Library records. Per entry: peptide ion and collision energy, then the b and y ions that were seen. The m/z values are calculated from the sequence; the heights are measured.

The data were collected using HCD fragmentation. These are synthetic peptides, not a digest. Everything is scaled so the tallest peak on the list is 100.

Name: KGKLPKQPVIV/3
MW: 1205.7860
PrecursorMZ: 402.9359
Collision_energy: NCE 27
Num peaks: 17
118.086 46 y1
186.124 4 b2
231.170 22 y2
314.219 4 b3
326.729 1 b6 2+
390.753 19 y7 2+
427.303 13 b4
439.285 17 b8 2+
447.295 7 y8 2+
488.819 100 b9 2+
524.355 2 b5
545.361 30 b10 2+
652.450 5 b6
780.498 19 y7
877.562 1 b8
893.582 12 y8
976.630 2 b9

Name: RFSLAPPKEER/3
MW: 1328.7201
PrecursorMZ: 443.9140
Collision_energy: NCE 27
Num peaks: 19
175.119 5 y1
288.169 3 b5 2+
304.162 9 y2
329.680 10 y5 2+
336.695 2 b6 2+
378.206 89 y6 2+
391.209 6 b3
413.725 3 y7 2+
433.204 9 y3
504.293 31 b4
513.783 4 y9 2+
561.299 11 y4
575.330 100 b5
578.311 1 b10 2+
587.317 2 y10 2+
658.352 60 y5
672.383 1 b6
755.405 17 y6
826.442 1 y7

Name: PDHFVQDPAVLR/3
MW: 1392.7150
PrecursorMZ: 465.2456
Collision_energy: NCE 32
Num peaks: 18
175.119 16 y1
213.087 2 b2
249.111 3 b4 2+
278.184 36 y5 2+
288.203 9 y2
298.645 4 b5 2+
350.146 21 b3
362.674 6 b6 2+
387.271 26 y3
420.188 11 b7 2+
458.309 38 y4
497.214 29 b4
555.361 100 y5
596.283 22 b5
670.388 12 y6
724.341 5 b6
798.447 4 y7
839.368 10 b7

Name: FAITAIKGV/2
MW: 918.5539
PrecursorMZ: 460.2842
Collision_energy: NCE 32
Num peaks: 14
118.086 2 y1
175.108 5 y2
219.113 90 b2
294.689 2 y6 2+
303.203 100 y3
332.197 5 b3
351.231 2 y7 2+
416.287 25 y4
433.245 2 b4
487.324 32 y5
504.282 3 b5
588.372 71 y6
701.456 29 y7
772.493 14 y8

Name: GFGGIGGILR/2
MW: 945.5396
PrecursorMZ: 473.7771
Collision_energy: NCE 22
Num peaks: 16
175.119 5 y1
205.097 53 b2
262.119 16 b3
288.203 6 y2
314.711 4 y6 2+
319.140 25 b4
371.732 12 y8 2+
401.287 2 y3
432.224 28 b5
445.266 7 y9 2+
458.309 15 y4
489.246 3 b6
515.330 100 y5
628.414 11 y6
685.436 11 y7
742.457 61 y8

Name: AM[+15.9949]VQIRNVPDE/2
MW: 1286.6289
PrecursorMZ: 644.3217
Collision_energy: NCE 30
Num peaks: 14
148.060 3 y1
219.080 29 b2
263.087 11 y2
318.148 7 b3
360.140 100 y3
415.221 8 b7 2+
446.207 6 b4
464.755 11 b8 2+
729.353 13 y6
829.435 9 b7
842.437 13 y7
928.503 64 b8
970.495 19 y8
1069.564 28 y9

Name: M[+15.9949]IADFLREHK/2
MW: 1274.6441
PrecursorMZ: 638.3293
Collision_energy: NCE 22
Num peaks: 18
147.113 46 y1
261.127 47 b2
284.172 82 y2
332.164 37 b3
413.214 13 y3
447.191 61 b4
508.270 20 y8 2+
565.277 100 b9 2+
569.315 21 y4
594.259 9 b5
682.399 19 y5
707.343 11 b6
829.468 72 y6
863.444 14 b7
944.495 39 y7
992.487 76 b8
1015.532 73 y8
1129.546 50 b9

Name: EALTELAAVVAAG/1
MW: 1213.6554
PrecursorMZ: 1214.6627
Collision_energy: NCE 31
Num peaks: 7
314.171 25 b3
415.219 26 b4
544.261 44 b5
657.345 38 b6
728.383 80 b7
799.420 100 b8
898.488 69 b9

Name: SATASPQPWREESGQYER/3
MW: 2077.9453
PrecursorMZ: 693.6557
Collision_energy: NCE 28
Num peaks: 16
159.076 11 b2
175.119 3 y1
260.124 10 b3
331.161 2 b4
418.193 3 b5
467.225 1 y3
577.265 2 y9 2+
670.305 2 y10 2+
718.831 29 y11 2+
739.337 3 y6
782.861 4 y12 2+
831.387 100 y13 2+
874.903 60 y14 2+
910.422 39 y15 2+
952.924 2 b17 2+
960.945 31 y16 2+

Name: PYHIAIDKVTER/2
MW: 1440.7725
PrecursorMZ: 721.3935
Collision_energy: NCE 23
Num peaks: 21
175.119 8 y1
261.123 3 b2
398.182 38 b3
405.209 4 y3
504.278 3 y4
511.266 26 b4
522.806 2 y9 2+
582.303 16 b5
591.336 100 y10 2+
632.373 17 y5
672.867 19 y11 2+
695.388 10 b6
747.400 17 y6
810.414 11 b7
860.484 20 y7
931.521 53 y8
938.509 2 b8
1037.578 2 b9
1044.605 29 y9
1181.664 6 y10
1267.668 3 b11

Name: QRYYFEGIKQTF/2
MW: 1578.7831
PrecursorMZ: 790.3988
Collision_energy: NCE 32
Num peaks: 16
166.086 27 y1
267.134 11 y2
285.167 7 b2
395.193 6 y3
444.206 3 b6 2+
523.287 23 y4
611.294 10 b4
648.319 43 y10 2+
657.336 49 b10 2+
707.859 21 b11 2+
758.362 14 b5
887.405 39 b6
944.426 65 b7
1057.510 100 b8
1185.605 79 b9
1313.664 6 b10

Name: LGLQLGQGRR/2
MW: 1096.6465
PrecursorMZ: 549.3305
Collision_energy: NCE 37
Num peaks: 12
171.113 36 b2
175.119 100 y1
284.197 30 b3
343.706 6 y6 2+
407.736 16 y7 2+
412.255 31 b4
464.278 24 y8 2+
492.789 57 y9 2+
573.322 40 y5
686.406 33 y6
814.464 29 y7
923.542 31 b9

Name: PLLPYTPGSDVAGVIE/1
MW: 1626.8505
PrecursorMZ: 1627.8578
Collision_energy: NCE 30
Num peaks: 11
211.144 27 b2
324.228 30 b3
685.392 28 b6
943.473 100 y10
1041.525 15 b10
1044.521 41 y11
1140.594 16 b11
1211.631 10 b12
1304.637 37 y13
1367.721 14 b14
1417.721 13 y14

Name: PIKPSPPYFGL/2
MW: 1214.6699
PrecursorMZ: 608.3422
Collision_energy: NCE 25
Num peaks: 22
132.102 14 y1
189.123 42 y2
211.144 41 b2
310.692 4 b6 2+
336.192 53 y3
339.239 37 b3
359.218 4 b7 2+
436.292 3 b4
440.750 28 b8 2+
514.284 100 b9 2+
523.324 18 b5
542.795 52 b10 2+
596.308 10 y5
620.377 8 b6
693.361 61 y6
717.429 6 b7
877.445 78 y8
880.493 93 b8
1005.540 63 y9
1027.561 45 b9
1084.583 16 b10
1118.625 11 y10